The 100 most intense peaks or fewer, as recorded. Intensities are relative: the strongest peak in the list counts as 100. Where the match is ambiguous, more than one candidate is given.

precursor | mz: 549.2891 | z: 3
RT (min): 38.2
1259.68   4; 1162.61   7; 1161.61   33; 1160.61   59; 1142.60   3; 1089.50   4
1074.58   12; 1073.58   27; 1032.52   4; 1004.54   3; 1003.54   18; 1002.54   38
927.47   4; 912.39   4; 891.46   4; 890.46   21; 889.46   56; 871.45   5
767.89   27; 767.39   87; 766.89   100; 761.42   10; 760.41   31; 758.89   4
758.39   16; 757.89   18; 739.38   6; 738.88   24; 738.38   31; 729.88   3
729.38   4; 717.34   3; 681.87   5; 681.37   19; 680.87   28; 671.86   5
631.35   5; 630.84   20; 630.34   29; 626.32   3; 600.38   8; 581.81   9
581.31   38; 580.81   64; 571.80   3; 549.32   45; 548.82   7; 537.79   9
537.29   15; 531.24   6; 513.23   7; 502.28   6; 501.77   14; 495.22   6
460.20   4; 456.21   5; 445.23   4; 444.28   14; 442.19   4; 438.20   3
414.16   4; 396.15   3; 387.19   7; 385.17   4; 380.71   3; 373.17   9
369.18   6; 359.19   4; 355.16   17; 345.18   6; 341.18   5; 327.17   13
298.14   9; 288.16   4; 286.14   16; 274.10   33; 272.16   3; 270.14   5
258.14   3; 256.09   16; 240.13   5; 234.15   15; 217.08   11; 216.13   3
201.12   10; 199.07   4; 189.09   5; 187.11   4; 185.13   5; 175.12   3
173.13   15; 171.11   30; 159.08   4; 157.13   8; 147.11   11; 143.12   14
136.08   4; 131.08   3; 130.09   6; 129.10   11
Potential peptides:
  IGDTVSAIEC(cam)RPLSK (confidence 99%)
PTMs: carbamidomethylation on C10; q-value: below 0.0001; From protein: Small ribosomal subunit protein uS17 (rpsQ, A0AA86ANH1); Species: Sulfurospirillum multivorans; Neutral mass: 1644.845 Da; Residues the ladder does not order: P12-L13
Ion assignments:
  766.89 y14^2
  767.39 y14^2 isotope
  580.81 y10^2
  1160.61 y10
  889.46 y7
  581.31 y10^2 isotope
  1002.54 y8
  1161.61 y10 isotope
  274.10 int. GDT
  760.41 y6
  738.38 y13^2
  171.11 b2
  630.34 y11^2
  680.87 y12^2
  1073.58 y9
  767.89 y14^2 2nd isotope
  738.88 y13^2 isotope
  890.46 y7 isotope
  630.84 y11^2 isotope
  681.37 y12^2 isotope
  1003.54 y8 isotope
  757.89 y14-H2O^2
  256.09 int. GDT-H2O
  758.39 y14-H2O^2 isotope
  286.14 b3
  537.29 y9^2
  173.13 int. TV-CO
  234.15 y2
  501.77 y8^2
  143.12 a2
  444.28 y4
  1074.58 y9 isotope
  217.08 int. DT
  147.11 y1
  129.10 y1-H2O
  761.42 y6 isotope
  201.12 int. TV
  373.17 int. GDTV
  537.79 y9^2 isotope
  581.81 y10^2 2nd isotope
  600.38 y5
  157.13 int. AI-CO
  1162.61 y10 2nd isotope
  387.19 b4
  369.18 b4-H2O
  739.38 y13^2 2nd isotope
  130.09 y1-NH3
  502.28 y8^2 isotope
  185.13 int. AI
  631.35 y11^2 2nd isotope
  681.87 y12^2 2nd isotope
  671.86 y12-H2O^2
  871.45 y7-H2O
  189.09 int. DT-CO
  270.14 int. TVS-H2O
  758.89 y14-H2O^2 2nd isotope
  445.23 y7^2
  159.08 int. SA
  359.19 a4
  288.16 int. TVS
  199.07 int. DT-H2O
  729.38 y13-H2O^2
  891.46 y7 2nd isotope
  187.11 int. VS
  1259.68 y11
  626.32 b7-H2O
  729.88 y13-H2O^2 isotope
  1142.60 y10-H2O
  380.71 y6^2
  131.08 int. SA-CO
  1004.54 y8 2nd isotope
  216.13 y2-H2O
  272.16 int. SAI
  571.80 y10-H2O^2
  258.14 a3

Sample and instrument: Organisms in this study: Sulfurospirillum multivorans and Sulfurospirillum cavolei NBRC 109482. Proteomics of Sulfurospirillum multivorans and Sulfurospirillum cavolei to study fermentative hydrogen production. Cells were grown on pyruvate alone (fermentation) or pyruvate with fumarate as electron acceptor (respiration), and their proteomes were compared to identify the hydrogenase and enzymes involved in fermentation. Sample details: material: cells; extract: crude extract, short SDS gel cleanup. The protease used was trypsin. Instrument: Orbitrap Fusion (fragmentation by HCD).